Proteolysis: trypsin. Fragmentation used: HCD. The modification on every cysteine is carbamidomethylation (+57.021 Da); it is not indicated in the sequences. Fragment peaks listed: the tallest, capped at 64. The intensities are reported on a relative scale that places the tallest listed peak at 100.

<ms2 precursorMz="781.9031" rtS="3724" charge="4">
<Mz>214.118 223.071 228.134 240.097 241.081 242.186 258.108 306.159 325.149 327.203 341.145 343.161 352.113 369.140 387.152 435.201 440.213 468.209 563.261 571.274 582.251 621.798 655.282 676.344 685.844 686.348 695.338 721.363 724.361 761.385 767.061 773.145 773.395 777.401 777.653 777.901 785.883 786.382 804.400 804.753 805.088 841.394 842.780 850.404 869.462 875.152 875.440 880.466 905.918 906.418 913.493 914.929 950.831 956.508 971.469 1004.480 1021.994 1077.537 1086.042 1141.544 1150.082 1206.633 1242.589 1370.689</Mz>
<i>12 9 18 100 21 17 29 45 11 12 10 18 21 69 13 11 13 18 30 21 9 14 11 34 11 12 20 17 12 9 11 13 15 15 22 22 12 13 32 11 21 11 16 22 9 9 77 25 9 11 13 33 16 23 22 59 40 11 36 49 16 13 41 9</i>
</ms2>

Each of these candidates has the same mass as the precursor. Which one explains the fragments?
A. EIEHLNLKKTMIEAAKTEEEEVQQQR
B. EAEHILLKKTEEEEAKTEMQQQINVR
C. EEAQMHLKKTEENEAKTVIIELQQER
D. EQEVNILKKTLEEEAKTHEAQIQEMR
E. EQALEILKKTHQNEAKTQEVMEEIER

EQEVNILKKTLEEEAKTHEAQIQEMR (D). Matched b and y ions by option: 0 for A, 1 for B, 0 for C, 30 for D and 3 for E.

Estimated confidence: firm
Peak identities:
mz,ion
214.118,int VN
228.134,int NI
240.097,b2-H2O
241.081,b2-NH3
242.186,int LK
258.108,b2
306.159,y2
325.149,int EVN-H2O
327.203,int VNI
343.161,int EVN
369.140,b3-H2O
387.152,b3
435.201,y3
468.209,b4-H2O
563.261,y4
571.274,y9^2
582.251,b5-H2O
621.798,y10^2
676.344,y5
685.844,y11^2
686.348,y11^2 M+1
695.338,b6-H2O
721.363,y12^2
724.361,y18^3
767.061,y19^3
777.401,p-H2O^4
777.653,p-NH3^4
777.901,p-NH3^4 M+1
785.883,y13^2
786.382,y13^2 M+1
804.400,y6
804.753,y20^3
805.088,y20^3 M+1
841.394,y14-H2O^2
850.404,y14^2
875.440,y7
880.466,y22^3
905.918,y15-H2O^2
906.418,y15-NH3^2
913.493,y23^3
914.929,y15^2
956.508,y24^3
971.469,y16^2
1004.480,y8
1021.994,y17^2
1077.537,y18-NH3^2
1086.042,y18^2
1141.544,y9
1150.082,y19^2
1206.633,y20^2
1242.589,y10
1370.689,y11